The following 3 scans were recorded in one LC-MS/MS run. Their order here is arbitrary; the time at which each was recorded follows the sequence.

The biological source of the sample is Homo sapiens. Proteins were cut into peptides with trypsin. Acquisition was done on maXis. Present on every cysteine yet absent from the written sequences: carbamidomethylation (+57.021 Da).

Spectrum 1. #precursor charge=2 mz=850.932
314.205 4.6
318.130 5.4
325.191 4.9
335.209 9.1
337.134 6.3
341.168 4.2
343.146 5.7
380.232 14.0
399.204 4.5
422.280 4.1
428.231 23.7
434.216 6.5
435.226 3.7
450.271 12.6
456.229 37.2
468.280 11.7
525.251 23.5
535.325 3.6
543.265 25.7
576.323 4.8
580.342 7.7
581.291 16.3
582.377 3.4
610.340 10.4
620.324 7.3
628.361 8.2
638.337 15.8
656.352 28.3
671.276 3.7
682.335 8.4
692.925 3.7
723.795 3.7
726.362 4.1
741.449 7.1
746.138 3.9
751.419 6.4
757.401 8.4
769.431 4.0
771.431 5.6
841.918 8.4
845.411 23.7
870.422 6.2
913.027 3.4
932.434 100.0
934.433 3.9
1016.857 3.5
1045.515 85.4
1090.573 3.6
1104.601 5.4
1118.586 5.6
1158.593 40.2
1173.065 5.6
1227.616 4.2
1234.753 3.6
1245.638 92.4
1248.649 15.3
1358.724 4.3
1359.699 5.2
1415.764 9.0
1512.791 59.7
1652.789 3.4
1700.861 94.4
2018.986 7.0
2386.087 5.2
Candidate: MGPGLSLISYTFVCR, probability 99%
Fragment annotation: 325.191 is int. GPGL; 343.146 is b4; 434.216 is y3; 456.229 is b5; 525.251 is b6-H2O; 543.265 is b6; 581.291 is y4; 638.337 is b7-H2O; 656.352 is b7; 682.335 is y5; 751.419 is b8-H2O; 769.431 is b8; 841.918 is precursor-H2O++; 845.411 is y6; 932.434 is y7; 1045.515 is y8; 1158.593 is y9; 1227.616 is y10-H2O; 1245.638 is y10; 1358.724 is y11; 1512.791 is y13; 1700.861 is precursor
Recorded at 39.2 min

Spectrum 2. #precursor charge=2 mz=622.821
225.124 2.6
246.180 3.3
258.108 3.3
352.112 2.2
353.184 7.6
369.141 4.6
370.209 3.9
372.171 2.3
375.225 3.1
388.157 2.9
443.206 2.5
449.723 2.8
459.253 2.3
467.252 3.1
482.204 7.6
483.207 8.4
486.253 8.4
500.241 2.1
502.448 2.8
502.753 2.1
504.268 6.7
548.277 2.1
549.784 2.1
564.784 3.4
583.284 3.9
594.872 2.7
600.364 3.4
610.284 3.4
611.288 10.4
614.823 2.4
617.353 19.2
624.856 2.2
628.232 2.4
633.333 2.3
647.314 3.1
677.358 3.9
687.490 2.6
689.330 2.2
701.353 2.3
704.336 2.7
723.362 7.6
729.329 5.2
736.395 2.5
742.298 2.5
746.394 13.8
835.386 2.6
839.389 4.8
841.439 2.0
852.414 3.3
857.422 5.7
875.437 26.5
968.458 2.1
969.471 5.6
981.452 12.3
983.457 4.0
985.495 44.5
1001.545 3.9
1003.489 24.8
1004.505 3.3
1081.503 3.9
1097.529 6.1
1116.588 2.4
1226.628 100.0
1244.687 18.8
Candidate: QLQEELEEVK, probability 99%
Fragment annotation: 225.124 is b2-NH3; 246.180 is y2; 258.108 is int. QE; 353.184 is b3-NH3; 370.209 is b3; 375.225 is y3; 486.253 is y4-H2O; 504.268 is y4; 549.784 is y9-H2O++; 610.284 is b5-H2O; 617.353 is y5; 723.362 is b6-H2O; 746.394 is y6; 852.414 is b7-H2O; 857.422 is y7-H2O; 875.437 is y7; 981.452 is b8-H2O; 985.495 is y8-H2O; 1003.489 is y8; 1081.503 is b9-NH3; 1116.588 is y9
Recorded at 18.4 min

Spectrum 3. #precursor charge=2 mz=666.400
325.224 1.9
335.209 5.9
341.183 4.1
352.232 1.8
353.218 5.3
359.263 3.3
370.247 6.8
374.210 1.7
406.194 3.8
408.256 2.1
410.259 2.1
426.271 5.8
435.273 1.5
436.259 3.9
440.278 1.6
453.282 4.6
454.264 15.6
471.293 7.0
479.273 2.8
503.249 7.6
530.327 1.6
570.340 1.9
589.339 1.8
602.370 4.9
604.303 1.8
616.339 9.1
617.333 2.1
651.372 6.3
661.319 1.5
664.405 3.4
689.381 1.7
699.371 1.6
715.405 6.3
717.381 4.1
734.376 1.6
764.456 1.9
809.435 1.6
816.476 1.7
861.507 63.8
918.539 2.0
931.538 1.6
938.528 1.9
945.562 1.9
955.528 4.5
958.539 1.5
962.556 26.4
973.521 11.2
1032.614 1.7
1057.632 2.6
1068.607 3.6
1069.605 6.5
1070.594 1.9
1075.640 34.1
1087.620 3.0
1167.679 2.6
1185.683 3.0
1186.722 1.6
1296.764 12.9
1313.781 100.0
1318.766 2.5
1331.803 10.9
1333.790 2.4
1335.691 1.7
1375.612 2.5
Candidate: QKLTPLYELVK, probability 99%
Fragment annotation: 352.232 is b3-H2O; 353.218 is b3-NH3; 359.263 is y3; 370.247 is b3; 374.210 is int. PLY; 406.194 is int. LYE; 453.282 is b4-H2O; 454.264 is b4-NH3; 471.293 is b4; 503.249 is int. PLYE; 602.370 is y10++; 651.372 is y5; 664.405 is b6-NH3; 715.405 is int. PLYELV; 764.456 is y6; 861.507 is y7; 955.528 is b8-H2O; 962.556 is y8; 1057.632 is y9-H2O; 1068.607 is b9-H2O; 1075.640 is y9; 1167.679 is b10-H2O; 1185.683 is b10
Recorded at 26.4 min